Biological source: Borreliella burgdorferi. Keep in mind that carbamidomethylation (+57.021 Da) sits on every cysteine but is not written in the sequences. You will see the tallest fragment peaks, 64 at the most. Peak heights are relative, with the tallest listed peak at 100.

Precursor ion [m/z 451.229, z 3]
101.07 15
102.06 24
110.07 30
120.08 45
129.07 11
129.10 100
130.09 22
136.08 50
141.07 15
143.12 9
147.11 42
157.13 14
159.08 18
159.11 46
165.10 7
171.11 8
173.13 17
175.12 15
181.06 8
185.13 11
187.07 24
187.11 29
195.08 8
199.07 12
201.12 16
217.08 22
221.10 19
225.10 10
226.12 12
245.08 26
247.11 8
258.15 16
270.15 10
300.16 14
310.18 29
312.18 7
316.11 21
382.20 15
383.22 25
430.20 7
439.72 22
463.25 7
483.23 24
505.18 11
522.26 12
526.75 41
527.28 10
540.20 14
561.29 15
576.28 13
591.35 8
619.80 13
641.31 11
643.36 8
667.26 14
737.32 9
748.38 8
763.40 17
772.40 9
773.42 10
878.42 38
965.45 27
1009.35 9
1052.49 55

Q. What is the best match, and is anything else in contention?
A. ISVSSN(deam)GDKSTQK (almost certain)

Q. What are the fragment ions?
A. 147.11: y1, 463.25: y4, 591.35: y5, 763.40: y7, 382.20: y7(2+), 878.42: y8, 439.72: y8(2+), 965.45: y9, 483.23: y9(2+), 1052.49: y10, 526.75: y10(2+), 576.28: y11(2+), 619.80: y12(2+), 201.12: b2, 129.10: y1-H2O, 130.09: y1-NH3, 258.15: y2-NH3, 173.13: a2, 101.07: Q immonium

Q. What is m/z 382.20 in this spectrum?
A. That peak, m/z 382.20, is y7(2+): the last 7 residues (GDKSTQK), charge 2+.

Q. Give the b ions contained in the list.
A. b2.

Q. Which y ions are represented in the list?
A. y1, y4, y5, y7, y8, y9, y10, y11 and y12.